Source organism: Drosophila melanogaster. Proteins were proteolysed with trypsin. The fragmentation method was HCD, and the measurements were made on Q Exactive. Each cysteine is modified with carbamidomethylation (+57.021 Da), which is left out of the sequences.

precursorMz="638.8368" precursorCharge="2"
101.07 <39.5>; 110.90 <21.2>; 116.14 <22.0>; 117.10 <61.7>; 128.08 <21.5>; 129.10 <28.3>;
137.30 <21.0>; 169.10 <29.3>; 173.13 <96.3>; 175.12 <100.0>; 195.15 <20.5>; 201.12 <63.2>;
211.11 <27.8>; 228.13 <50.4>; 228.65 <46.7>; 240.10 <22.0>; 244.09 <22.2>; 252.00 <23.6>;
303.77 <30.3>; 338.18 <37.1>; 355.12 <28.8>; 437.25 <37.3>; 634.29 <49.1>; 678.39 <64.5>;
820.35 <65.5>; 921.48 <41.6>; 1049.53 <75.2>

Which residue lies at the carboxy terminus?
Arginine, symbol R.

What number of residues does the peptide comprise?
A total of 10 residues.

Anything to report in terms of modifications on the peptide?
Negative.

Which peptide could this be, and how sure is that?
VQQQDQIVYR (0.99)

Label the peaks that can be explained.
y1 = 175.12, y2 = 338.18, y3 = 437.25, y5 = 678.39, y7 = 921.48, y8 = 1049.53, b2 = 228.13, b2-NH3 = 211.11, Q immonium = 101.07

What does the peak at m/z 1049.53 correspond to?
The ion observed at m/z 1049.53 is y8. It represents the last 8 residues (QQDQIVYR), charge 1+.

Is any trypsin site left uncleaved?
Count: 0.

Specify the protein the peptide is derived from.
Adapter molecule Crk (Crk, Q9XYM0), residues 65 to 74.

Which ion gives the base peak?
The ion y1 accounts for m/z 175.12: the last residue (R), charge 1+.